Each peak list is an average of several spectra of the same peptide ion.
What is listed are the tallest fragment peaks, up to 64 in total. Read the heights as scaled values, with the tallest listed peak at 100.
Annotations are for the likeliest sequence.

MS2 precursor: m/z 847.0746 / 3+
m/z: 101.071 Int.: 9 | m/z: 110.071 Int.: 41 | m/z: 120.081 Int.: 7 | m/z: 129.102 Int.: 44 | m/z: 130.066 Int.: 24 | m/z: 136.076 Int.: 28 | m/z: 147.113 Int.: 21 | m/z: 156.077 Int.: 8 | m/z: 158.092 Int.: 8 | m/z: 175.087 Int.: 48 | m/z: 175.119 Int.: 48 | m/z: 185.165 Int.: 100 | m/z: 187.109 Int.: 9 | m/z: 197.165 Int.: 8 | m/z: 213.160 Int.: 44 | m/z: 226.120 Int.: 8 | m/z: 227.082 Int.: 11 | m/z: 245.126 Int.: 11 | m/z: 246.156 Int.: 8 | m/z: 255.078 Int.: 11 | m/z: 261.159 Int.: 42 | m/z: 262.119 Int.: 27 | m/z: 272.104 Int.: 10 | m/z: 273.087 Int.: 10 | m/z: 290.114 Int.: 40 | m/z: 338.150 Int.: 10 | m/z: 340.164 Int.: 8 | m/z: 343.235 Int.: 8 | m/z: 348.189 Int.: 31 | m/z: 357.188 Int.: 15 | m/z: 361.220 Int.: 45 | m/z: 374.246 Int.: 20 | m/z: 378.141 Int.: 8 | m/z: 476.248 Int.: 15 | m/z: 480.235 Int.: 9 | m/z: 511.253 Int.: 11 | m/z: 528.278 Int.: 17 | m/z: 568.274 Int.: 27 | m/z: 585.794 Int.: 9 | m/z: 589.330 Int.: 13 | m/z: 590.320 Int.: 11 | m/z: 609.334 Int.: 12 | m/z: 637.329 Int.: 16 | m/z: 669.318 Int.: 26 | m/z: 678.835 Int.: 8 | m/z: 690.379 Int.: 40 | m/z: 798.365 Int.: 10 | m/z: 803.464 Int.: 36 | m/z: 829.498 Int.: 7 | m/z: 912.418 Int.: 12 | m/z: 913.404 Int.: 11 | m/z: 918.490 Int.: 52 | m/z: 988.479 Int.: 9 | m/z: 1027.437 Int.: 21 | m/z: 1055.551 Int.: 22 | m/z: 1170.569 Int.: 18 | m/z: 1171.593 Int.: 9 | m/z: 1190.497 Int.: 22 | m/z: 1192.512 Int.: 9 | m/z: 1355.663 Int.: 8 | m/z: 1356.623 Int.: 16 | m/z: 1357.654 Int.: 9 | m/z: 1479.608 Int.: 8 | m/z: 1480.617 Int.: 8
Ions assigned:
y1: 175.119
y3: 361.220
y4: 476.248
y5: 589.330
y6: 690.379
y7: 803.464
y8: 918.490
y9: 1055.551
y9²⁺: 528.278
y10: 1170.569
y10²⁺: 585.794
y12: 1356.623
b5: 637.329
y1-NH3: 158.092
y2-NH3: 245.126
a3: 343.235
a5: 609.334
imm(Q): 101.071
imm(H): 110.071
Interpretation: KLEEHGM[+15.9949]TQLGEN[+0.9840]HDITLDVSR [high]
Modified residues: oxidation on M7 and deamidation on N13
Molecular formula: C105H171N31O40S
Matched intensity: 34%
Backbone bonds with an ion: 11 of 21
Protein's organism: Escherichia coli

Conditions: The sample was obtained from Escherichia coli. Fragmented using HCD.